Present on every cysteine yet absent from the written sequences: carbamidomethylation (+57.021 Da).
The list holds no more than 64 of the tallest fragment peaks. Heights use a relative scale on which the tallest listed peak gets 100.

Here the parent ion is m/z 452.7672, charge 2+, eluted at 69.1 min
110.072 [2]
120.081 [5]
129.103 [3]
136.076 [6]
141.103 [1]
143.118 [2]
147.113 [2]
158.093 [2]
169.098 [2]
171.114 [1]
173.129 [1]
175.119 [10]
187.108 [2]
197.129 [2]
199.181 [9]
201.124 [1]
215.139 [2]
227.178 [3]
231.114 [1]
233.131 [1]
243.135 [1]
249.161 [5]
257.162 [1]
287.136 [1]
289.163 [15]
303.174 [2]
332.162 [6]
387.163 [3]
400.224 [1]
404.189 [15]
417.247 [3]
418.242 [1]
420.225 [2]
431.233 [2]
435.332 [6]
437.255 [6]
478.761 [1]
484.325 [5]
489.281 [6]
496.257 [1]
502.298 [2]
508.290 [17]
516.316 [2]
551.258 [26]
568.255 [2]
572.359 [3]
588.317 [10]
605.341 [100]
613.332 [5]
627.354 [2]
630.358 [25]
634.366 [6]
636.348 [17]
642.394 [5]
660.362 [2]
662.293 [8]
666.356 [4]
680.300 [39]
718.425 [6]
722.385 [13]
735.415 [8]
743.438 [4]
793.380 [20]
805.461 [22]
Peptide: VSIPAYVR
How sure: very strong, 99%
Chemical formula: C42H69N11O11
Theoretical neutral mass: 903.5178 Da
Precursor mass error: +2.3 ppm
Explained intensity: 41%
Backbone bonds with an ion: 6 of 7
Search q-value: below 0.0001
Protein match: Hydrolase (TGRH88_069200, A0A7J6K3V0)
Location: 326-333
Order not fixed by the main ion series: Y6-V7
Ions assigned:
110.072 [2] ?
120.081 [5] ?
129.103 [3] ?
136.076 [6] imm. Y
141.103 [1] ?
143.118 [2] ?
147.113 [2] ?
158.093 [2] y1-NH3
169.098 [2] b2-H2O
171.114 [1] ?
173.129 [1] ?
175.119 [10] y1
187.108 [2] b2
197.129 [2] ?
199.181 [9] ?
201.124 [1] ?
215.139 [2] ?
227.178 [3] ?
231.114 [1] ?
233.131 [1] ?
243.135 [1] ?
249.161 [5] ?
257.162 [1] y2-NH3
287.136 [1] ?
289.163 [15] ?
303.174 [2] y5^2
332.162 [6] int. PAY
387.163 [3] ?
400.224 [1] ?
404.189 [15] ?
417.247 [3] ?
418.242 [1] ?
420.225 [2] y3-NH3
431.233 [2] int. PAYV
435.332 [6] ?
437.255 [6] y3
478.761 [1] ?
484.325 [5] ?
489.281 [6] ?
496.257 [1] ?
502.298 [2] ?
508.290 [17] y4
516.316 [2] ?
551.258 [26] ?
568.255 [2] ?
572.359 [3] ?
588.317 [10] y5-NH3
605.341 [100] y5
613.332 [5] b6-H2O
627.354 [2] ?
630.358 [25] ?
634.366 [6] ?
636.348 [17] ?
642.394 [5] ?
660.362 [2] ?
662.293 [8] ?
666.356 [4] ?
680.300 [39] ?
718.425 [6] y6
722.385 [13] ?
735.415 [8] ?
743.438 [4] ?
793.380 [20] ?
805.461 [22] y7

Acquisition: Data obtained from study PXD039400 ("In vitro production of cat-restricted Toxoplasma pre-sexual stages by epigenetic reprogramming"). The study covers Homo sapiens and Toxoplasma gondii RH. Conditions of this sample: strain: RH AP2XII-1 mAID / AP2XI-2 mAID; material: infected human foreskin fibroblast cells; genotype: AP2XII-1 and AP2XI-2 conditional double knockdown (auxin-inducible degron); treatment: indole-3-acetic acid (AP2 depletion); time: 48 h; medium: DMEM with 10% fetal bovine serum. Protease: trypsin. The mass spectrometer was Q Exactive HF.